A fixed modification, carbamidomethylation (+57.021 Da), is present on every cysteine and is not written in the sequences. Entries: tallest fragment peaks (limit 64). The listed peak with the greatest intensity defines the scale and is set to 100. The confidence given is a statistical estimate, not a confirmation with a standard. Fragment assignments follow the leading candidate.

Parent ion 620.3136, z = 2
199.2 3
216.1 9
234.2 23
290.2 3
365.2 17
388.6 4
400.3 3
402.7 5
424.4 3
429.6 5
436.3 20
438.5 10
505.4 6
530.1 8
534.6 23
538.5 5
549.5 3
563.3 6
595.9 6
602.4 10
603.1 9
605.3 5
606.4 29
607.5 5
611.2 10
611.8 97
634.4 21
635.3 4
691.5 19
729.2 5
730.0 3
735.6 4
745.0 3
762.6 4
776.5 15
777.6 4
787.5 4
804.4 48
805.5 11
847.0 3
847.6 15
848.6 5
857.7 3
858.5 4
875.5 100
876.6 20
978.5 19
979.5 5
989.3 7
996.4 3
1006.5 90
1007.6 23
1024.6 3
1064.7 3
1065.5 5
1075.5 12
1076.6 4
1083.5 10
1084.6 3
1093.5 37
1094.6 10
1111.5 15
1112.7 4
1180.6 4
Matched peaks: y2 +SK at 234.2; y3 +M at 365.2; y4 +A at 436.3; y5 +L at 549.5; y6 +G at 606.4; y11 at 1083.5; b5 at 505.4; b6 +E at 634.4; b7 +G at 691.5; b8 +L at 804.4; b9 +A at 875.5; b9^2 at 438.5; b10 +M at 1006.5; b11 +S at 1093.5; b8-NH3 at 787.5; b9-NH3 at 858.5; b11-H2O at 1075.5; a2 or y2-H2O at 216.1; y10-H2O or a10 at 978.5; p-H2O^2 at 611.2; y6 iso1 at 607.5; b6 iso1 at 635.3; b8 iso1 at 805.5; b9 iso1 at 876.6; b10 iso1 at 1007.6; y11 iso1 at 1084.6; b11 iso1 at 1094.6
Match: RSGGFEGLAMSK (99%)
Modified residues: none | Elemental formula: C52H86N16O17S | Theoretical neutral mass: 1238.6078 Da | Share of listed intensity explained: 65% | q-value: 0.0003 | Order not shown by the fragments: S2-F5

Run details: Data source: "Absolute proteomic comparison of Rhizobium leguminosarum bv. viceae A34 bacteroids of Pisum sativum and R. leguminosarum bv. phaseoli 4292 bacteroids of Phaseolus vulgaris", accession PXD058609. Experimental condition: material: root nodule bacteroids. The digest was prepared with trypsin. Spectra from LTQ Orbitrap, fragmentation method CID. Fragments were measured at unit resolution, so match them within 0.5 m/z.